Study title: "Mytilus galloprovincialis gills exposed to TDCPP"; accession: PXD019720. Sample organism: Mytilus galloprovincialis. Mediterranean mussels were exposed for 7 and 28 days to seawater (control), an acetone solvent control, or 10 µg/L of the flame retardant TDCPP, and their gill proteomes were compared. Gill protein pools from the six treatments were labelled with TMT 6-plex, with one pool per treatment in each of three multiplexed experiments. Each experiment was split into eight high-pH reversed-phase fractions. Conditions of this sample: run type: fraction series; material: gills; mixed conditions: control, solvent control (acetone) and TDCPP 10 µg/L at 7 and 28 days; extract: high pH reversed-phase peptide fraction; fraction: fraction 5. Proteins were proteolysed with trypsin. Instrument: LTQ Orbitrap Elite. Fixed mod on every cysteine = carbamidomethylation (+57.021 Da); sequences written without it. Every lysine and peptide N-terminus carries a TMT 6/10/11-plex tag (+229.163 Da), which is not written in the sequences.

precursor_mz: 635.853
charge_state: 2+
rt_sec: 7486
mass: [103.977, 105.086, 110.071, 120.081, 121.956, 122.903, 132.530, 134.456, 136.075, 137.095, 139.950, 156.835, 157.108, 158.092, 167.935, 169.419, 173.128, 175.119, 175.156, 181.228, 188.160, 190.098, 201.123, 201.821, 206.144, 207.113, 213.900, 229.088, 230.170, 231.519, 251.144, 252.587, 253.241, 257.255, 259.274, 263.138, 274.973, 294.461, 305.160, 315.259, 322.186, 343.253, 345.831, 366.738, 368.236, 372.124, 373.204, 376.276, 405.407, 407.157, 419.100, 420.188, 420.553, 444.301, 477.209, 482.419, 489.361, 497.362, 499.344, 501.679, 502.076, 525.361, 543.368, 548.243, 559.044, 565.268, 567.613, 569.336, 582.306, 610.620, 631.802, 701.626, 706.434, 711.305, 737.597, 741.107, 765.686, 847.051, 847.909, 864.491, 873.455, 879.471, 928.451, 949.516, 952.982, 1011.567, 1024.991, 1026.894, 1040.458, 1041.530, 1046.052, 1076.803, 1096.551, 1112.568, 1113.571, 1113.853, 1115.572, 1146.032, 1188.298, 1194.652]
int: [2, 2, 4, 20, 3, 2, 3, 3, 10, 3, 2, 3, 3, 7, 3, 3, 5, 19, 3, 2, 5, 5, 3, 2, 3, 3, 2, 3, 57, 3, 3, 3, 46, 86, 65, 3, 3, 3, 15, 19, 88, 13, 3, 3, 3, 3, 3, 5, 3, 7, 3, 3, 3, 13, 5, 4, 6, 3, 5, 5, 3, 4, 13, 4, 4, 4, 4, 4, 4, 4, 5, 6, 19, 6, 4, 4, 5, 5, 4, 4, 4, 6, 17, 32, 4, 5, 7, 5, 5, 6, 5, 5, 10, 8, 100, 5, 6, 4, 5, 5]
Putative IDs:
1. ITVYAGDFR	0.99
Modifications: only the fixed ones
Formula: C56[13C]4H92N13[15N]O16
Calculated monoisotopic mass: 1269.6920 Da
Intensity explained: 39%
Bond coverage: 6 of 8
From protein: Beta/gamma crystallin 'Greek key' domain-containing protein (MGAL_10B016810, A0A8B6BM26)
Measured neutral mass: 1269.691 Da
Stretches of unproven order: A5-D7
Labelled peaks:
F immonium 120.081
Y immonium 136.075
y1-H2O 157.108
y1-NH3 158.092
y1 175.119
cleaved tag 230.170
y2-NH3 305.160
a1 315.259
y2 322.186
b1 343.253
YAGD internal 407.157
y3-NH3 420.188
b2 444.301
y4-NH3 477.209
b3-H2O 525.361
b3 543.368
y5-NH3 548.243
y5 565.268
b4 706.434
y6-NH3 711.305
y8 928.451
b7 949.516